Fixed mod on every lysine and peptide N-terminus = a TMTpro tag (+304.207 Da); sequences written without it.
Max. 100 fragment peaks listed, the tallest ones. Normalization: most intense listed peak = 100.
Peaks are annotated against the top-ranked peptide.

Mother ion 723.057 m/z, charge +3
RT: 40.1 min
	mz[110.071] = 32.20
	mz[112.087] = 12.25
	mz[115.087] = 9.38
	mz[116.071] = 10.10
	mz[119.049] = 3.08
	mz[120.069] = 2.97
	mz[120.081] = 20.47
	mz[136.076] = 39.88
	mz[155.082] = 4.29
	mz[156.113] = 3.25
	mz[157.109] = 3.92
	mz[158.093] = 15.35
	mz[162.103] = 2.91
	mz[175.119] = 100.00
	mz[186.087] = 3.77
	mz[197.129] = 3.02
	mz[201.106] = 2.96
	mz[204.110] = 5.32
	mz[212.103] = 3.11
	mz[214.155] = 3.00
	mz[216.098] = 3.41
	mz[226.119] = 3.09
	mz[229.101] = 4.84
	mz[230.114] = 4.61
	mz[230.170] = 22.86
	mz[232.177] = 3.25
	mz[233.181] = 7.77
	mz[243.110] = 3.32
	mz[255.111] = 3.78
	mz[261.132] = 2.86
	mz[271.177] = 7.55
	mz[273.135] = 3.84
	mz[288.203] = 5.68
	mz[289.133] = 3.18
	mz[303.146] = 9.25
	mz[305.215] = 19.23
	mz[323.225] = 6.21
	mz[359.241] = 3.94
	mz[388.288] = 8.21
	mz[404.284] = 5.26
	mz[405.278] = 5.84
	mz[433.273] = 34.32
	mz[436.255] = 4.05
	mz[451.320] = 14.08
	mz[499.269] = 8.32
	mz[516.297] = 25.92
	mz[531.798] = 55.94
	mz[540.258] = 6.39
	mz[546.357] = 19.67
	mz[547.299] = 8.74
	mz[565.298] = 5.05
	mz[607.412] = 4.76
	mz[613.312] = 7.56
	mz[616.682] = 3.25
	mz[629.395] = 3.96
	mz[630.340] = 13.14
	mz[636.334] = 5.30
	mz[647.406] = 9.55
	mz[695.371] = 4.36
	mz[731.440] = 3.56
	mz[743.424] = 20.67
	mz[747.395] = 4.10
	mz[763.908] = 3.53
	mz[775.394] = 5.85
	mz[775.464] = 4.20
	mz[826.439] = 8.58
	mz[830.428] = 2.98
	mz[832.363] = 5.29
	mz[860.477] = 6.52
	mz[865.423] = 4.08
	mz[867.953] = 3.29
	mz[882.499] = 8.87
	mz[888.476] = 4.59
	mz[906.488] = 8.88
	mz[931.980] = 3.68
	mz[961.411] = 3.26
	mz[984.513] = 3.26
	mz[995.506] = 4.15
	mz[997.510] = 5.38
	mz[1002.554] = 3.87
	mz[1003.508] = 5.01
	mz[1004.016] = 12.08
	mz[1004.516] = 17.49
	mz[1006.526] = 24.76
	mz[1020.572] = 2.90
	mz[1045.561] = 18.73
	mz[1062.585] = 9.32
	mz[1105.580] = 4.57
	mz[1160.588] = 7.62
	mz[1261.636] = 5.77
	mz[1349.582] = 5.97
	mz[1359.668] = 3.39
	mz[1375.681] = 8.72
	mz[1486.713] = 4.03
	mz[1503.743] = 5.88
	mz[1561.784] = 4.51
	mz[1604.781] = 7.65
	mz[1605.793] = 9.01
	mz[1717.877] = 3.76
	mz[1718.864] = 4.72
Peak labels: 175.119 (y1 +R), 288.203 (y2 +L), 516.297 (y4 +PM), 630.340 (y5 +N), 743.424 (y6 +L), 1062.585 (y8 +YR), 531.798 (y8^2+), 867.953 (y14^2+), 433.273 (b1 +Q), 546.357 (b2 +I), 647.406 (b3 +T), 775.464 (b4 +Q), 1105.580 (b7 +NTD), 826.439 (b11^2+), 157.109 (y1-H2O), 158.093 (y1-NH3), 271.177 (y2-NH3), 499.269 (y4-NH3), 613.312 (y5-NH3), 882.499 (y7-NH3), 1045.561 (y8-NH3), 1160.588 (y9-NH3), 1261.636 (y10-NH3), 1375.681 (y11-NH3), 1503.743 (y12-NH3), 1604.781 (y13-NH3), 1717.877 (y14-NH3), 629.395 (b3-H2O), 931.980 (b13-NH3^2+), 405.278 (a1), 201.106 (int PM-CO), 212.103 (int NP), 216.098 (int NT), 229.101 (int PM), 230.114 (int TQ), 243.110 (int QN), 547.299 (int YRLN), 112.087 (immonium R-NH3), 136.076 (immonium Y), 305.215 (whole tag), 1605.793 (y13-NH3 13C)
First choice: QITQNTDYRLNPMLR, 99%
Chemical formula: C87[13C]7H156N26[15N]2O28S | Intensity explained: 59% | Backbone bonds with an ion: 10 of 14 | Source protein: Golgi apparatus protein 1 (GLG1, Q92896) | Species: Homo sapiens

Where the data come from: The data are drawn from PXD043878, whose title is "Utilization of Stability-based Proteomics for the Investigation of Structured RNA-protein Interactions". Species: Homo sapiens. Sample conditions: strain: LNCaP; material: nuclear lysate. enzyme=trypsin. Mass spectrometer: Orbitrap Exploris 480. Fragmentation method: HCD.